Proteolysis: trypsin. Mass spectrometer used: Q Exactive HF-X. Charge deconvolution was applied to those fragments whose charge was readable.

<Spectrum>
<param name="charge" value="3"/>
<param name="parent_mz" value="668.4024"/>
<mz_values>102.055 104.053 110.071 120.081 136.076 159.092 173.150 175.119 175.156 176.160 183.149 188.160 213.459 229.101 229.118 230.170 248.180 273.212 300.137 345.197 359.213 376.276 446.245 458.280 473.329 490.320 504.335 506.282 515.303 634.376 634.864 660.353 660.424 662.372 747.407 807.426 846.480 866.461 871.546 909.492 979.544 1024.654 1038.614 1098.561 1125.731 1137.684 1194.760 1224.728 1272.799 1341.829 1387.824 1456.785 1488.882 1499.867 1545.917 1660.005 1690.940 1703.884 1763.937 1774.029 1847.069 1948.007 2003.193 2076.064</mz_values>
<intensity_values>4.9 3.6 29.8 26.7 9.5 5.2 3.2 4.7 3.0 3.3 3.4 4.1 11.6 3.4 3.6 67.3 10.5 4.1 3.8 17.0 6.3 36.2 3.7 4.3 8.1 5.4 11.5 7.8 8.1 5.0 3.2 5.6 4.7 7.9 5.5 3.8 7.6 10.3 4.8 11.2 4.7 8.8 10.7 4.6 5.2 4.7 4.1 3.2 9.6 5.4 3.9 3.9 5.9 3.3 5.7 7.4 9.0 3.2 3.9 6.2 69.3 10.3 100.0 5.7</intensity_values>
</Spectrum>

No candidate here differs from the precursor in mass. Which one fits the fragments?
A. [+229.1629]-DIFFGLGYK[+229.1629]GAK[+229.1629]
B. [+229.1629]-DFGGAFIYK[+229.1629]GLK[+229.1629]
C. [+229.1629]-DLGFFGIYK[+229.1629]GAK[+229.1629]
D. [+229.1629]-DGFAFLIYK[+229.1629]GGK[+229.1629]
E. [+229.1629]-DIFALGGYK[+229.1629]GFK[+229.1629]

C - [+229.1629]-DLGFFGIYK[+229.1629]GAK[+229.1629]. How many b and y ions match? 9 for A, 2 for B, 13 for C, 3 for D and 5 for E.

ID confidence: 99%
Annotated peaks:
mz,ion
376.276,y1 +K[+229.1629]
504.335,y3 +GA
1024.654,y5 +YK[+229.1629]
1194.760,y7 +GI
1341.829,y8 +F
1545.917,y10 +GF
345.197,b1 +[+229.1629]-D
458.280,b2 +L
515.303,b3 +G
662.372,b4 +F
866.461,b6 +FG
979.544,b7 +I
1499.867,b9 +YK[+229.1629]
634.376,a4
2003.193,p
120.081,imm F
136.076,imm Y
230.170,tag ion